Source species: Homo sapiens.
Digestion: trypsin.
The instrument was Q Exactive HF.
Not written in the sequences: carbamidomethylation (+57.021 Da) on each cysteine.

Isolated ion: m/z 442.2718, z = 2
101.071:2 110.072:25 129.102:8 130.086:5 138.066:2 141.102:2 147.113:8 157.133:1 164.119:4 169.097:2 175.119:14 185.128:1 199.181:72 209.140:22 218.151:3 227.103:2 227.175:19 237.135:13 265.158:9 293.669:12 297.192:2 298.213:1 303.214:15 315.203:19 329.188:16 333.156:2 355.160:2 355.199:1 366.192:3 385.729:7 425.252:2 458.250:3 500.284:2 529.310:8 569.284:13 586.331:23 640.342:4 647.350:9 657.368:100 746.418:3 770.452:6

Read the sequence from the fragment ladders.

For precursor m/z 442.2718 and charge 2+: neutral mass 882.529 Da.

For the y series, read from the C-terminus and start from water plus a proton (19.018):
y1 175.119: +156.101 = R
y2 303.214: +128.095 = K
y4 529.310: +226.096 = a gap that may be E + P (this step gives no order)
y5 586.331: +57.021 = G
y6 657.368: +71.037 = A
y7 770.452: +113.084 = L/I
From the final y ion to the whole peptide (MH+): 113.08 = L/I

Reading the b ions from the N-terminus, with a proton (1.007) as the start:
b2 227.175: +226.168 = maybe L/I + L/I
b3 298.213: +71.038 = A

Putting the steps together: LLAG[gap 226.096]KR. This is not a full sequence. I and L are not distinguished.

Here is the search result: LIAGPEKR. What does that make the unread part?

PE weighs 226.095, for the gap of 226.096.
The whole peptide comes to 882.529 Da, against 882.529 measured.

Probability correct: 99%
Explained peaks: internal-IA-CO (157.133), y1 (175.119), internal-IA (185.128), a2 (199.181), internal-PE (227.103), b2 (227.175), y4^2 (265.158), y5^2 (293.669), b3 (298.213), y2 (303.214), y6^2 (329.188), internal-AGPE (355.160), internal-PEK (355.199), y7^2 (385.729), y4 (529.310), y5 (586.331), y6-NH3 (640.342), y6 (657.368), y7 (770.452)
Probable co-eluting peptide: HVFGQPAK (2+), giving y1 (147.113), y2 (218.151), b2 (237.135), y3 (315.203), y5 (500.284), b5 (569.284), y6 (647.350), y7 (746.418)